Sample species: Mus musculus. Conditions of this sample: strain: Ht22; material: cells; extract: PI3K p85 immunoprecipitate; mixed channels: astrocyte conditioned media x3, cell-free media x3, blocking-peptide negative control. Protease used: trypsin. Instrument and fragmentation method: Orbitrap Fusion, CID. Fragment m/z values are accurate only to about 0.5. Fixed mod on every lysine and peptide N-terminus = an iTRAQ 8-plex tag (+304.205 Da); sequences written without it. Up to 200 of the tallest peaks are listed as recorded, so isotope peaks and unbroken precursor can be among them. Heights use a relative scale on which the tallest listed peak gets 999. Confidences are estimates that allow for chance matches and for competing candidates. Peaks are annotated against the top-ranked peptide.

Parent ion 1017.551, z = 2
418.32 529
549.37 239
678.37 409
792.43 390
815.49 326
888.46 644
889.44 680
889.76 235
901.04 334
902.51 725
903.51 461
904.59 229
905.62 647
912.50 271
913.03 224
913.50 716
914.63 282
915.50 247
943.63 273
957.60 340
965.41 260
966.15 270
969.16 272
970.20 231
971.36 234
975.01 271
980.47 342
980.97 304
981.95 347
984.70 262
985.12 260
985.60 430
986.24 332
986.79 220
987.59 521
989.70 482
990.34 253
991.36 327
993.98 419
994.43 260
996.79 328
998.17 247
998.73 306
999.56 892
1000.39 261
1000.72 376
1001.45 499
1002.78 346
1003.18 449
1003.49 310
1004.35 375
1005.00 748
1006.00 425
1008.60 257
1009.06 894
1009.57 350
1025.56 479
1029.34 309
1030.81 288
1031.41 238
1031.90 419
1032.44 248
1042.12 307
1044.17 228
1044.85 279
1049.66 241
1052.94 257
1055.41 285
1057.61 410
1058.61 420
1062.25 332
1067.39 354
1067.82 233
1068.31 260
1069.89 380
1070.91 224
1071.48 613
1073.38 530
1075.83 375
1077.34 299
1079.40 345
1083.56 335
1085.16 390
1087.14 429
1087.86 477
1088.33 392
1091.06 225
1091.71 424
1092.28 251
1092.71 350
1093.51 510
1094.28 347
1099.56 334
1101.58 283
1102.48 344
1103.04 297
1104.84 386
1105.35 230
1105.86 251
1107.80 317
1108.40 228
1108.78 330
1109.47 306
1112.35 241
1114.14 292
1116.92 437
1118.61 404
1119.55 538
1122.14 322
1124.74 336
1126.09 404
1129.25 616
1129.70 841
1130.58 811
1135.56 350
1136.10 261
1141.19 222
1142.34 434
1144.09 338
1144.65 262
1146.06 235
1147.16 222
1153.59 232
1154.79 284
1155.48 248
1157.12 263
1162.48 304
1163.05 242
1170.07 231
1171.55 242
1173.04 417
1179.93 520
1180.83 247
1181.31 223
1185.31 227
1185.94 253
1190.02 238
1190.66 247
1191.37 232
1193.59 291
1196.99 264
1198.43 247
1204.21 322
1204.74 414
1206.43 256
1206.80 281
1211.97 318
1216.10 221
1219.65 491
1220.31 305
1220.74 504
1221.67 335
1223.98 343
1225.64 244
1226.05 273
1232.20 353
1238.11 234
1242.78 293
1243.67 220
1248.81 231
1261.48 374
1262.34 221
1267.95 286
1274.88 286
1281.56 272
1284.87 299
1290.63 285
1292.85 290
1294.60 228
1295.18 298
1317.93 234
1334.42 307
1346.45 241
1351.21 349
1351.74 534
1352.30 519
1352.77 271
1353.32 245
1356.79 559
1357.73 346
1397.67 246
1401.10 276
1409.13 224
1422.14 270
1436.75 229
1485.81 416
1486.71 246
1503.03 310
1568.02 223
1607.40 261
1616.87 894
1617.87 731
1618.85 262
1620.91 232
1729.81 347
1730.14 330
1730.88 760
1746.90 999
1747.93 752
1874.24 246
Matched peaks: y7 (815.49), y8 +Q (943.63), y9 +W (1129.70), y10 +I (1242.78), y11 +N (1356.79), y12 +E (1485.81), y13 +M (1616.87), b1 +I (418.32), b2 +M (549.37), b3 +E (678.37), b4 +N (792.43), b5 +I (905.62), b6 +W (1091.71), b7 +Q (1219.65), b12 (1746.90), precursor-H2O++ (1008.60), y10 isotope (1243.67), y11 isotope (1357.73), y12 isotope (1486.71), y13 isotope (1617.87), b12 isotope (1747.93)
Ranked matches:
1. IMENIWQNQGLDLR - good
Backbone bonds with an ion: 8 of 13
Source protein: Phosphatidylinositol 4,5-bisphosphate 3-kinase catalytic subunit alpha isoform (Pik3ca, P42337)
Precursor neutral mass: 2033.087 Da